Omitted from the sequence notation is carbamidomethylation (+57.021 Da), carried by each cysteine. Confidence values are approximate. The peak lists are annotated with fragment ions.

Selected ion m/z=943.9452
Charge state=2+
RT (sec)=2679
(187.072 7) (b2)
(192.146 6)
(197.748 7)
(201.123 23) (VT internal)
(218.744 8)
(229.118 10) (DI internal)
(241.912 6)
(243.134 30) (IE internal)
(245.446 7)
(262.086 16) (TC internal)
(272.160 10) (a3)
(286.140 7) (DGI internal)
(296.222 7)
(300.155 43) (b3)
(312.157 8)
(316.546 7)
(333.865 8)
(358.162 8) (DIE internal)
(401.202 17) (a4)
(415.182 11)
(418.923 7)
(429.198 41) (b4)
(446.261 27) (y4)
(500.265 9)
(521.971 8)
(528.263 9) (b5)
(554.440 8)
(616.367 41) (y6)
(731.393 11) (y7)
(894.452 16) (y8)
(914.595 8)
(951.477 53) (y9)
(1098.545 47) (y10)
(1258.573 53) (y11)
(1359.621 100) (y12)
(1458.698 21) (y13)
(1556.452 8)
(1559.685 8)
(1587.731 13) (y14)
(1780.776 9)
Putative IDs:
1. ADIEVTCFGYDGIDAIK (0.99)
Formula: C83H127N19O29S
Calculated mass: 1885.8768 Da
Mass error: -0.5 ppm
Intensity explained: 81%
Bonds covered: 11 of 16
Protein: Eukaryotic translation initiation factor 2 subunit alpha (CTHT_0032740, G0S597)
Position in protein: 186-202
Protein's organism: Chaetomium thermophilum
Stretches of unproven order: A1-D2, G12-I13, D14-K17

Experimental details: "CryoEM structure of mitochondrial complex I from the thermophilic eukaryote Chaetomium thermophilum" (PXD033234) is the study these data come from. Material from Thermochaetoides thermophila was analysed. Sample details: material: purified mitochondrial complex I. The proteins underwent trypsin digestion. Fragmentation by HCD; spectra measured on Orbitrap Fusion Lumos.